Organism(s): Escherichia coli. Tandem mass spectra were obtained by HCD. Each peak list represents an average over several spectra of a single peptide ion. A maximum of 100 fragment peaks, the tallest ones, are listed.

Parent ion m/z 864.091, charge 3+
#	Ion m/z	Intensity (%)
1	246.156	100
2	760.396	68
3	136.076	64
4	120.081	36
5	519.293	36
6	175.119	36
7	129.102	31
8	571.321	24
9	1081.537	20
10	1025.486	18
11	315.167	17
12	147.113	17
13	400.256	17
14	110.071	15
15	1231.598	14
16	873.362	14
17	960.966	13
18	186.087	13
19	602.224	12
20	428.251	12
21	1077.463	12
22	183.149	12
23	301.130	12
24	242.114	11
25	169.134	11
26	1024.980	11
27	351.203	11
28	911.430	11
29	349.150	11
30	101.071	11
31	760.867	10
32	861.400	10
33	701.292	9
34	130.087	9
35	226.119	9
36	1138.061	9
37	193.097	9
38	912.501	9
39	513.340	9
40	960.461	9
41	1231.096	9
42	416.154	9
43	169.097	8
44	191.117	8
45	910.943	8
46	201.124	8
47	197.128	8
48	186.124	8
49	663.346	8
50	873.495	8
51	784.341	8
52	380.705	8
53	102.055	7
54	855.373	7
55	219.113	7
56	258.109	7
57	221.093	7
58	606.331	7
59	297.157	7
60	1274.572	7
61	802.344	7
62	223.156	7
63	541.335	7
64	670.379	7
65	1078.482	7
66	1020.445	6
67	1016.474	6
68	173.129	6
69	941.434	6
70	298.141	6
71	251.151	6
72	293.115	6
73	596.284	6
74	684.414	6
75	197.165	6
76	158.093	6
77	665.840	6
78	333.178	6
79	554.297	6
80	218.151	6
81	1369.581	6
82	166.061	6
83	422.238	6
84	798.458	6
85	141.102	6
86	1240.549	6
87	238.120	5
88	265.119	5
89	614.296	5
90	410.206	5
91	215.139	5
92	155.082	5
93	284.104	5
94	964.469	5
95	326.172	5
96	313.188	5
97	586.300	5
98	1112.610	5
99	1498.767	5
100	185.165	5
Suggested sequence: KGEILEVVSDC(+79.97)PQSINNIPLDAR
Probability: 0.99
Modified residues: phosphorylation on C11
Calculated monoisotopic mass: 2589.2510 Da
Share of listed intensity explained: 33%
Cleavages seen: 15 of 22
Protein: Putative sulfur carrier protein YedF (yedF, P0AA31)
Residues the ladder does not order: V8-D10, C11-Q13, S14-I15, P19-D21
Marked peaks: 101.07 is immonium Q, 102.06 is immonium E, 158.09 is b3^2, 169.10 is b2-NH3, 175.12 is y1, 186.12 is b2, 246.16 is y2, 297.16 is b3-H2O, 298.14 is b3-NH3, 315.17 is b3, 326.17 is internal-PLD, 400.26 is a4, 428.25 is b4, 513.34 is a5, 541.34 is b5, 554.30 is y5-NH3, 571.32 is y5, 670.38 is b6, 684.41 is y6, 760.87 is y13^2, 798.46 is y7, 911.43 is y16^2, 912.50 is y8, 960.97 is y17^2, 1016.47 is y18-H2O^2, 1025.49 is y18^2, 1112.61 is y10, 1231.60 is y22^2